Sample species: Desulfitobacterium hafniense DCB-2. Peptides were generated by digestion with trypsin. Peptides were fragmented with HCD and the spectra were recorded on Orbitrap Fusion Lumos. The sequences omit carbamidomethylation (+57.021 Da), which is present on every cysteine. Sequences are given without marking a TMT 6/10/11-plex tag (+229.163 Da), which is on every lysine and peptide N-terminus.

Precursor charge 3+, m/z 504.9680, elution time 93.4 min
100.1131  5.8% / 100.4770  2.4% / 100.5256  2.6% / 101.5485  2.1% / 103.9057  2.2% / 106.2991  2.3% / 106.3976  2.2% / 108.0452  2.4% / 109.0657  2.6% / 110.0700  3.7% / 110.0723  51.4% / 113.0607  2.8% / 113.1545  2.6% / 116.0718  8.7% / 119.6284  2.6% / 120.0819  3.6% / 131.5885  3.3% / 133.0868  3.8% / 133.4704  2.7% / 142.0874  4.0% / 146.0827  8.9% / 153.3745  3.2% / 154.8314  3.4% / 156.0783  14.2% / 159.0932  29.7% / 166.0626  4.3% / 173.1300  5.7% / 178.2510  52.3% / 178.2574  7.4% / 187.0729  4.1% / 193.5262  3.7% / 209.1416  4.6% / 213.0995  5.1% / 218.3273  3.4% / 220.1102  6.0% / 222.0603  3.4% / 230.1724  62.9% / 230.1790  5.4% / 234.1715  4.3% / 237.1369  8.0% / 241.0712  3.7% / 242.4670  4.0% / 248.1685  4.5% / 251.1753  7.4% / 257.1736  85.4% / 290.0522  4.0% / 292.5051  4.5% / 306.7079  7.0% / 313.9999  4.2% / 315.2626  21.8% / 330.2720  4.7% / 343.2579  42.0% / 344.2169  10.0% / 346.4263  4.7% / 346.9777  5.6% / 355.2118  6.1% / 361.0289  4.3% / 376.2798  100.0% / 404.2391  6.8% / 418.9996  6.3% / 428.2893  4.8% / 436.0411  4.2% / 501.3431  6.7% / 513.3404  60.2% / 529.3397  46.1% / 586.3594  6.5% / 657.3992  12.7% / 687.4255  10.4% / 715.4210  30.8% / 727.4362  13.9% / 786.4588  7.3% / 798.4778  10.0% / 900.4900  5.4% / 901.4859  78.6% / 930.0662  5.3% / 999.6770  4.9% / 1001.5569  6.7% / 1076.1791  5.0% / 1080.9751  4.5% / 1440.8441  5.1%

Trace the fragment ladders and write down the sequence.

The 3+ precursor at m/z 504.9680 corresponds to a neutral mass of 1511.882 Da.

y series read C-terminus first; origin at water plus a proton (19.018):
y1 376.2798: +357.2620 = K(+229.16)
y2 513.3404: +137.0606 = H
y4 727.4362: +214.0958 = a gap that may be D + V (this step gives no order)
y5 798.4778: +71.0416 = A
Intact peptide (MH+) less the final y ion: 714.41 = a gap (residues unknown)

b ladder from the N-terminus, baseline proton = 1.007:
b1 343.2579: +342.2506 = L/I with the terminal +229.16
b2 529.3397: +186.0818 = W
b3 715.4210: +186.0813 = W
b4 786.4588: +71.0378 = A
b5 901.4859: +115.0271 = D
Spacing between the final b ion and MH+ minus water: 593.39 = a gap (residues unknown)

b 901.4859 plus y 513.3404 differs from the neutral mass plus two protons by 99.07 = V

The match is the peptide IWWADVHK. Its calculated mass is 1511.865 Da. Note that the steps do not separate L from I.

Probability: 99%
Fragment assignments: 110.07 Imm-H | 159.09 Imm-W | 187.07 int AD | 209.14 int VH-CO | 230.17 cleaved tag | 237.14 int VH | 257.17 y2^2+ | 306.71 y3^2+ | 315.26 a1 | 343.26 b1 | 376.28 y1 | 501.34 a2 | 513.34 y2 | 529.34 b2 | 687.43 a3 | 715.42 b3 | 727.44 y4 | 786.46 b4 | 798.48 y5 | 901.49 b5